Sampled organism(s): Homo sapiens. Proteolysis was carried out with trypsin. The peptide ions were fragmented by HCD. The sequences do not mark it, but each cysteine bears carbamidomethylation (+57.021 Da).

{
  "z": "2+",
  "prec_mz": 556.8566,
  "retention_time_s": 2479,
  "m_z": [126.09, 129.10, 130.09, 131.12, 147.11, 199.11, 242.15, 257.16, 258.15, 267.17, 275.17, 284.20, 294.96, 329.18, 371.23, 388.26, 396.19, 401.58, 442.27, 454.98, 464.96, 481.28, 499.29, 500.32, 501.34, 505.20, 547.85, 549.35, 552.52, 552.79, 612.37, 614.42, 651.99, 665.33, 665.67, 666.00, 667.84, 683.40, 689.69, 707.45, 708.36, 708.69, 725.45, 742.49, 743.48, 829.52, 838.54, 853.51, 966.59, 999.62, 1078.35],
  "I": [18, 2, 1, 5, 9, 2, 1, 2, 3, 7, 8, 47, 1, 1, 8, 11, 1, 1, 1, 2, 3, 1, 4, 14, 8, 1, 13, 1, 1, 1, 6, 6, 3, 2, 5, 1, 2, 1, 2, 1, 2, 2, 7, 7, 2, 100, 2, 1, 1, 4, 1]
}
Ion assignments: 147.11 = y1; 275.17 = y2; 388.26 = y3; 501.34 = y4; 614.42 = y5; 742.49 = y6; 829.52 = y7; 284.20 = b2; 371.23 = b3; 499.29 = b4; 612.37 = b5; 725.45 = b6; 838.54 = b7; 966.59 = b8; 129.10 = y1-18; 130.09 = y1-17; 257.16 = y2-18; 258.15 = y2-17; 267.17 = b2-17; 481.28 = b4-18; 707.45 = b6-18; 547.85 = prec-18(2+); 242.15 = int QL; 329.18 = int SQL; 442.27 = int SQLL
First choice: [+42.0106]-LKSQLLLQK (0.80) or LK[+42.0106]SQLLLQK (0.15)
The doubt is over which residue is modified.
Source protein: Myosin light chain kinase 3 (MYLK3, Q32MK0)
Residues: 784-792
Precursor neutral mass: 1111.699 Da